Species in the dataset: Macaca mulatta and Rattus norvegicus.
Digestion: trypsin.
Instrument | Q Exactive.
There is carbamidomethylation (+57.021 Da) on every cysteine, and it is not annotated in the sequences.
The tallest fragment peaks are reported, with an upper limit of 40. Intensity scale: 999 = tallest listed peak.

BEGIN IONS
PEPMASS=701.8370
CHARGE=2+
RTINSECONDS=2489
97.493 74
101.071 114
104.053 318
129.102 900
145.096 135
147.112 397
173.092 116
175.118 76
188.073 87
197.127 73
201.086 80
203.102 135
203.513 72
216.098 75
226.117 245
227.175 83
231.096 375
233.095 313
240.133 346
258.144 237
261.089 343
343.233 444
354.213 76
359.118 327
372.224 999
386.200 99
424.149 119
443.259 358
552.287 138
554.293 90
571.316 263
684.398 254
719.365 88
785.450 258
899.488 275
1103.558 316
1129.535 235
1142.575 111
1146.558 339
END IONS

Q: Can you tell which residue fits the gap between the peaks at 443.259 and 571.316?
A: A gap of 128.057 fits glutamine (Q), residue mass 128.059.

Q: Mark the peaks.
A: 101.07 -> Imm-Q, 104.05 -> Imm-M, 129.10 -> y(1)-H2O, 147.11 -> y(1), 216.10 -> NT internal, 226.12 -> PQ internal, 233.10 -> a(2), 258.14 -> y(2)-NH3, 261.09 -> b(2), 354.21 -> y(3)-H2O, 372.22 -> y(3), 443.26 -> y(4), 554.29 -> y(5)-NH3, 571.32 -> y(5), 684.40 -> y(6), 785.45 -> y(7), 899.49 -> y(8), 1142.58 -> y(10)

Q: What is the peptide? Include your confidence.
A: MEDQNTIQAPQK
Certainty: confident

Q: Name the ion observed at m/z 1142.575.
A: The signal at m/z 1142.575 corresponds to y(10), namely the last 10 residues (DQNTIQAPQK), charge 1+.

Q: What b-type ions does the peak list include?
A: b2.

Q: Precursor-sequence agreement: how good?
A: +2.6 ppm, based on a calculated m/z of 701.8352.

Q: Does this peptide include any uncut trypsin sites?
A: Zero.